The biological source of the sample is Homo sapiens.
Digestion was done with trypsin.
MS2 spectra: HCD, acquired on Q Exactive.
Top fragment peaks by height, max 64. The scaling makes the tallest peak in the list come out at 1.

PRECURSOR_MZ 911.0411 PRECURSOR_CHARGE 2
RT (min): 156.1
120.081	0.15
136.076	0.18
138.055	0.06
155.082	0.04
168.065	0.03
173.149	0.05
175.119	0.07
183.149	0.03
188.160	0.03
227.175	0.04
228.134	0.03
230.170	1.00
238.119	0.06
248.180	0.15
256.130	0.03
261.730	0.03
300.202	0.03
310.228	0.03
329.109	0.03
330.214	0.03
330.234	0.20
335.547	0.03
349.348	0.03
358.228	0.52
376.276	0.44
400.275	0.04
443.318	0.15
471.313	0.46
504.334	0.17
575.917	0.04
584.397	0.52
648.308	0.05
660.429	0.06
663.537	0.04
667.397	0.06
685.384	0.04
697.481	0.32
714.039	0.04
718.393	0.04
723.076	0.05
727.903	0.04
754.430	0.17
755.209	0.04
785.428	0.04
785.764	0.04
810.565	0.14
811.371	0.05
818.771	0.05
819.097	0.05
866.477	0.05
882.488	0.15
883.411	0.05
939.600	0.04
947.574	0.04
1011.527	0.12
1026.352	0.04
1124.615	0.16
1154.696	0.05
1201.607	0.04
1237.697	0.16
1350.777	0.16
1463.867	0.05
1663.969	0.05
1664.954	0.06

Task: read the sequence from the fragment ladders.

Precursor m/z 911.0411 at 2+ works out to 1820.068 Da neutral mass.

y ions in order from the C-terminus, measured from water plus a proton (19.018):
y1 376.276: +357.258 = K(+229.16)
y2 504.334: +128.058 = Q
y3 667.397: +163.063 = Y
y4 754.430: +87.033 = S
y5 882.488: +128.058 = Q
y6 1011.527: +129.039 = E
y7 1124.615: +113.088 = L/I
y8 1237.697: +113.082 = L/I
y9 1350.777: +113.080 = L/I
y10 1463.867: +113.090 = L/I
Beyond the last y ion, up to the whole peptide (MH+): 357.21 = Q with the terminal +229.16

b series, N-terminal end first, starting from the mass of a proton (1.007):
b1 358.228: +357.221 = Q with the terminal +229.16
b2 471.313: +113.085 = L/I
b3 584.397: +113.084 = L/I
b4 697.481: +113.084 = L/I
b5 810.565: +113.084 = L/I
b6 939.600: +129.035 = E
b8 1154.696: +215.096 = a gap, perhaps N + T, or Q + S
MH+ less water exceeds the last b ion by 648.37, corresponding to unidentified residues

Peptide match [TMT6plex]-QIILLEQSYQK[TMT6plex]; calc. mass 1820.081 Da. The mass differences alone cannot distinguish L from I.

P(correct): 0.90
Marked peaks:
immonium Y	136.076
internal-II	227.175
whole tag	230.170
a1	330.234
b1	358.228
y1	376.276
a2	443.318
b2	471.313
y2	504.334
b3	584.397
y3	667.397
b4	697.481
y4	754.430
b5	810.565
y5	882.488
b6	939.600
y6	1011.527
y7	1124.615
b8	1154.696
y8	1237.697
y9	1350.777
y10	1463.867